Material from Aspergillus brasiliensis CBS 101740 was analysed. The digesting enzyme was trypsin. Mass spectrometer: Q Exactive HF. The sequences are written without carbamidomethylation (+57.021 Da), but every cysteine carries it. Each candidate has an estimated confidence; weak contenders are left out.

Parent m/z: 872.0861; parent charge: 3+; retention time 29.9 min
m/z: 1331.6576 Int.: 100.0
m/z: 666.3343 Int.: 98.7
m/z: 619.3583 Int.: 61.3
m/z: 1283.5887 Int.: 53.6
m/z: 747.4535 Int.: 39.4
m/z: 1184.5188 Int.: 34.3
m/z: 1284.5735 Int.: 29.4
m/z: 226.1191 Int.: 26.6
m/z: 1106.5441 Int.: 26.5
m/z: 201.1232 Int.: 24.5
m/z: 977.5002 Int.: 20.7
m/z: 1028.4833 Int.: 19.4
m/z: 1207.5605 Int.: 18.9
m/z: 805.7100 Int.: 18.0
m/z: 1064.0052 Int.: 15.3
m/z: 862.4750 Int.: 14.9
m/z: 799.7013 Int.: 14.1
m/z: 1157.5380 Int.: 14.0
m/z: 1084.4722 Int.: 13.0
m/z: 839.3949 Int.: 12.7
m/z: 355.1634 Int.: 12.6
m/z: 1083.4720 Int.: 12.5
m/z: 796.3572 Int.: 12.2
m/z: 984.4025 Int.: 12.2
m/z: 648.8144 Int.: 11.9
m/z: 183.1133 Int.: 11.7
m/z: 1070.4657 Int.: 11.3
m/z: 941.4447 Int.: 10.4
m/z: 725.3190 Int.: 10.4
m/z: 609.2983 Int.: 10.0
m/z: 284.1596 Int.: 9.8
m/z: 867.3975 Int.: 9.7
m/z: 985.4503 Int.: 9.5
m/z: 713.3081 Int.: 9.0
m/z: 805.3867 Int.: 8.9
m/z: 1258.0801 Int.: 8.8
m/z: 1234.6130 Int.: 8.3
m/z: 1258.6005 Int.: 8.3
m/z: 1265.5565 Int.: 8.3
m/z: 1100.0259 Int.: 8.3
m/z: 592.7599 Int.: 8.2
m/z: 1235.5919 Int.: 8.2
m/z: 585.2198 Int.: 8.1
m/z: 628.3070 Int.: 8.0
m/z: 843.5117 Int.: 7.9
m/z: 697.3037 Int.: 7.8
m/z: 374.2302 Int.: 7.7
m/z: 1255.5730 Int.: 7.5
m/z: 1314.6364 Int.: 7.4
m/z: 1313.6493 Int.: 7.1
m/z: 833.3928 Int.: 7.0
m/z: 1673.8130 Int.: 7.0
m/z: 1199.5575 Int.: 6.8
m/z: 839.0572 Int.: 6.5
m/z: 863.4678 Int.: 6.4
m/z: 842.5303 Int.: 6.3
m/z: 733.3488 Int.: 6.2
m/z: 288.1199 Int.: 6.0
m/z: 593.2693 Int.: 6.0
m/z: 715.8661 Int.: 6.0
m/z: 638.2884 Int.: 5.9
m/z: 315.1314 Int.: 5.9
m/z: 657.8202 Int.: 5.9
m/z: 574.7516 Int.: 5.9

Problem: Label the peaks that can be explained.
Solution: 183.1133 [b2-18], 201.1232 [b2], 226.1191 [internal PQ], 284.1596 [b3-18], 288.1199 [internal TDA], 315.1314 [internal AEN], 355.1634 [internal PQE], 374.2302 [y6^2+], 592.7599 [b12^2+], 609.2983 [y10-17^2+], 619.3583 [y5], 657.8202 [y11-17^2+], 666.3343 [y11^2+], 713.3081 [internal PQEDDK], 715.8661 [y12^2+], 733.3488 [b8], 747.4535 [y6], 839.0572 [y23^3+], 839.3949 [y23^3+ iso1], 862.4750 [y7], 941.4447 [b10], 977.5002 [y8], 1028.4833 [y18^2+], 1064.0052 [y19^2+], 1070.4657 [b11], 1106.5441 [y9], 1184.5188 [b12], 1207.5605 [y22^2+], 1234.6130 [y10], 1258.0801 [y23^2+], 1265.5565 [b13-18], 1283.5887 [b13], 1313.6493 [y11-18], 1314.6364 [y11-17], 1331.6576 [y11], 1673.8130 [y14]

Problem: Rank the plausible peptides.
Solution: VTTDAASSHAENVPQEDDKPFTVR [near certain, 99%]